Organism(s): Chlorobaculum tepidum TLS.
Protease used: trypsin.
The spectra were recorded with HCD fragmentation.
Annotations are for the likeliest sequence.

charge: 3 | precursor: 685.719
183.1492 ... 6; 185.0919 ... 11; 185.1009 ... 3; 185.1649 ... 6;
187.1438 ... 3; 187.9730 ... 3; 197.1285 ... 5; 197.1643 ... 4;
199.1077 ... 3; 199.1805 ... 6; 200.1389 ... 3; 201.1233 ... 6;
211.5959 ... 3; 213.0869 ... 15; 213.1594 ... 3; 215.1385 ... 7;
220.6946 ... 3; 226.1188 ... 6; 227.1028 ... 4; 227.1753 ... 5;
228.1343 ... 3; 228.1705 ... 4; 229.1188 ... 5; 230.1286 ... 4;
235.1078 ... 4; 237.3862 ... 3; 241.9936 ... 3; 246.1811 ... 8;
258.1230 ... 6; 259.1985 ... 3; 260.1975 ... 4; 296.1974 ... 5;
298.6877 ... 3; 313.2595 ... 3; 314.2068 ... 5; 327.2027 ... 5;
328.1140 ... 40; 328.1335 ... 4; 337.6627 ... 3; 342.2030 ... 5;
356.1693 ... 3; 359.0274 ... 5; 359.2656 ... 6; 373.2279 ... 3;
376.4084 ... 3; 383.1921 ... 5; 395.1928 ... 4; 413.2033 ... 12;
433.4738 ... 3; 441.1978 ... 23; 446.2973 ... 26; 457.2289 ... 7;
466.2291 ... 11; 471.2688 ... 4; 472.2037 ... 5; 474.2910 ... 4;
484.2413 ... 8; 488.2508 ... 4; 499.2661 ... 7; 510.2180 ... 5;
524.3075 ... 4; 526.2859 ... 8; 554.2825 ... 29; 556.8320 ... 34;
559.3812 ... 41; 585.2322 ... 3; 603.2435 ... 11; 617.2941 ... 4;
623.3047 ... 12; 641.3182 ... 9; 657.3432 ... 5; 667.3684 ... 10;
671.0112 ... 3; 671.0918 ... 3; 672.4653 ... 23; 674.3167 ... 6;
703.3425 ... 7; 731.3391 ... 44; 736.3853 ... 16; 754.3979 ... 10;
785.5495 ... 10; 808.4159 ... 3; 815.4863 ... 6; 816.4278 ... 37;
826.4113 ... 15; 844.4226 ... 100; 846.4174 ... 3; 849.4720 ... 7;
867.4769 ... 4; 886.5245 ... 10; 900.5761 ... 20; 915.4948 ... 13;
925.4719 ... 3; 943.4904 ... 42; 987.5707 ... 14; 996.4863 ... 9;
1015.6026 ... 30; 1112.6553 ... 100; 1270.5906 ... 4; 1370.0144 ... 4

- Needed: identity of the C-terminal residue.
  Lysine, symbol K.

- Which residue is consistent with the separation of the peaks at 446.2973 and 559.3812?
  The gap is 113.0839, which matches leucine or isoleucine (L/I), residue mass 113.0841.

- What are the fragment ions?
  246.18  y2
359.27  y3
446.30  y4
559.38  y5
672.47  y6
785.55  y7
900.58  y8
1015.60  y9
1112.66  y10
556.83  y10++
373.23  b3
488.25  b4
617.29  b5
674.32  b6
337.66  b6++
731.34  b7
844.42  b8
943.49  b9
1270.59  b12
228.17  y2-H2O
215.14  y4-NH3++
826.41  b8-H2O
925.47  b9-H2O
703.34  a7
816.43  a8
915.49  a9
185.09  internal PD-CO
185.16  internal LV-CO
197.13  internal VP
199.18  internal LI-CO
201.12  internal IS
213.09  internal PD
213.16  internal LV
227.18  internal LI
228.13  internal GGL
229.12  internal DL
296.20  internal IIS-H2O
314.21  internal IIS
327.20  internal GGLV
328.11  internal PDD
342.20  internal DLI
441.20  internal PDDL
457.23  internal DDLI
554.28  internal PDDLI
667.37  internal PDDLII

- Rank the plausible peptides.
  KIMDEGGLVPDDLIISLVK [99%]

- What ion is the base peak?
  The ion y10 gives the peak at m/z 1112.6553; it corresponds to the last 10 residues (PDDLIISLVK), charge 1+.

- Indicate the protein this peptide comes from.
  Adenylate kinase (adk, Q8KD69), residues 51 to 69.